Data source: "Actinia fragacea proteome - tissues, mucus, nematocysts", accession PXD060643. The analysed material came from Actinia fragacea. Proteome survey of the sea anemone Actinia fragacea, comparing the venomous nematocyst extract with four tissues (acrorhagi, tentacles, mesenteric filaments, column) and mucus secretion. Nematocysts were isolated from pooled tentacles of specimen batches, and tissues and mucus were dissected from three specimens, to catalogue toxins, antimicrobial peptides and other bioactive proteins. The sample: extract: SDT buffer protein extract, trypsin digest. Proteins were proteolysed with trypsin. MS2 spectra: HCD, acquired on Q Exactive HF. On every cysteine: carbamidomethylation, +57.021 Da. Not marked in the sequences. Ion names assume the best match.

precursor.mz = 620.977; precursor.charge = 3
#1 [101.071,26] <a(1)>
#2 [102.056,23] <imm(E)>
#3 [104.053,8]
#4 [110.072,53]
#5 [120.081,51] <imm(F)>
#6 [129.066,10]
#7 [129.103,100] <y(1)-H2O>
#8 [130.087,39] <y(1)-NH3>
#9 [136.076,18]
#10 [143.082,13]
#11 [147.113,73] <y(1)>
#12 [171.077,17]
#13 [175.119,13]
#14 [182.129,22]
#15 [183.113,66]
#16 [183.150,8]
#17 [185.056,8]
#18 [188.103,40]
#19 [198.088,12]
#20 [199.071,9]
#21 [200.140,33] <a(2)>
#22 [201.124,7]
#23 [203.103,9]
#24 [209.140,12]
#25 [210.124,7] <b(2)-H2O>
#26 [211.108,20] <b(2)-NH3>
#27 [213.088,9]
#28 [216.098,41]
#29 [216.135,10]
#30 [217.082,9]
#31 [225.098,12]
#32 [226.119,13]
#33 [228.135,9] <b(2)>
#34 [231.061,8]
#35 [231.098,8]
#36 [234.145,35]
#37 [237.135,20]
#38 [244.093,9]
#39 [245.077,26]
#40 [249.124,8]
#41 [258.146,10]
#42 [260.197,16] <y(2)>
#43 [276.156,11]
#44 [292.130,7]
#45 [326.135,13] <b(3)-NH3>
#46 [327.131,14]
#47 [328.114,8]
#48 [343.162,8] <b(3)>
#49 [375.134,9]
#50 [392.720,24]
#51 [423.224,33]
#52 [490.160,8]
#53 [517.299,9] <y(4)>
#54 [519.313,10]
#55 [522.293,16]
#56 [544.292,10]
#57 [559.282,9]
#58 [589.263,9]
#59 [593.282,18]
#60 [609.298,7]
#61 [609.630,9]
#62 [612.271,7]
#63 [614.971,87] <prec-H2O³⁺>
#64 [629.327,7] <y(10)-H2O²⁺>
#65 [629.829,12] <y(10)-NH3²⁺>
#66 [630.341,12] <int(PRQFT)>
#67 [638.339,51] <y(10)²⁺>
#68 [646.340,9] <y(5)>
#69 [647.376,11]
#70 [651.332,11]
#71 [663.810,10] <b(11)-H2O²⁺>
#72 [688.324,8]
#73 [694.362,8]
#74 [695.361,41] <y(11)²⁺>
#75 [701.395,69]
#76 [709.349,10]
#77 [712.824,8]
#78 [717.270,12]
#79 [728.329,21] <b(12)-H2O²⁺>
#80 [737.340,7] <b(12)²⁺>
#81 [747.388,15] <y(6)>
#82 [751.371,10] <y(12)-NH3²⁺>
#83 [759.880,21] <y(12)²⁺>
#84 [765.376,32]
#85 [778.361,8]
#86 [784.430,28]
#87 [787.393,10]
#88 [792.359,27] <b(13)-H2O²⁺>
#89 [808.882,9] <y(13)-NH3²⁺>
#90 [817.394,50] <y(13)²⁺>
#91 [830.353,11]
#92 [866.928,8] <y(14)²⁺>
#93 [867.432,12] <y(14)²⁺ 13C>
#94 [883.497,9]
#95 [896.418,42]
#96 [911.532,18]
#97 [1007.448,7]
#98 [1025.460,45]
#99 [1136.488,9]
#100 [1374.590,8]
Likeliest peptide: QVDENPRQFTEEQLK
Posterior probability: 99%
Modifications: none | Calculated mass: 1859.9014 Da | Share of listed intensity explained: 43% | Backbone bonds with an ion: 11 of 14 | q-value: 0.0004 | Observed mass: 1859.909 Da